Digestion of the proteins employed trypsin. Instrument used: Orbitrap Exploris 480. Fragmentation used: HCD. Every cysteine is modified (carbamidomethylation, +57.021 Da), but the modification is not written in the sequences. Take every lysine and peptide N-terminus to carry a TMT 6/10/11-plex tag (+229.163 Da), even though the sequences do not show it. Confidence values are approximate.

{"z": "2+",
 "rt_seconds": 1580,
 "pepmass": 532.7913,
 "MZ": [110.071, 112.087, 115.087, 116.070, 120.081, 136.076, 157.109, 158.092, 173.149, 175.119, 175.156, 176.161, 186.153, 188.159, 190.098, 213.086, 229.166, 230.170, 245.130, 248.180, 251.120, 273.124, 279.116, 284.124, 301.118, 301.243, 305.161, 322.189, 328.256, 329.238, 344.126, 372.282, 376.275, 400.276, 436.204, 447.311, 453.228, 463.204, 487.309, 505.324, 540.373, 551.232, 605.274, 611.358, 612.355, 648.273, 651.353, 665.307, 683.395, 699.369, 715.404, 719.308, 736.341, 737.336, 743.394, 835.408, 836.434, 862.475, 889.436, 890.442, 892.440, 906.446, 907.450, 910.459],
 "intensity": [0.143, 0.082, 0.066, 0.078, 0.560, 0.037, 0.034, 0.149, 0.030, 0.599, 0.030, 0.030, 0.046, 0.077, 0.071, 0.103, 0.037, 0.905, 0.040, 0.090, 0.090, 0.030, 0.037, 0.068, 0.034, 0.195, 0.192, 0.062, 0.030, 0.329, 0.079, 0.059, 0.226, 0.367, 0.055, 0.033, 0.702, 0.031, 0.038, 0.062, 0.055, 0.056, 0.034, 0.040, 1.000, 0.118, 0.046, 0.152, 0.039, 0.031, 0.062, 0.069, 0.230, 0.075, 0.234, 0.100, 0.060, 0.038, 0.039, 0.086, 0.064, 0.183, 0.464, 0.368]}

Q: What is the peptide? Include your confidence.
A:
- VAPDMFR (probable)

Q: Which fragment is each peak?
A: 112.087 is immonium R-NH3 | 120.081 is immonium F | 157.109 is y1-H2O | 158.092 is y1-NH3 | 175.119 is y1 | 213.086 is int PD | 230.170 is whole tag | 251.120 is int MF-CO | 279.116 is int MF | 284.124 is int APD | 301.243 is a1 | 305.161 is y2-NH3 | 322.189 is y2 | 329.238 is b1 | 344.126 is int PDM | 372.282 is a2 | 400.276 is b2 | 436.204 is y3-NH3 | 453.228 is y3 | 551.232 is y4-NH3 | 612.355 is b4 | 665.307 is y5 | 715.404 is a5 | 736.341 is y6 | 743.394 is b5

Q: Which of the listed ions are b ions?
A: b1, b2, b4 and b5.

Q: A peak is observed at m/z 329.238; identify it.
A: Identity of m/z 329.238: b1 - the first residue (V), charge 1+.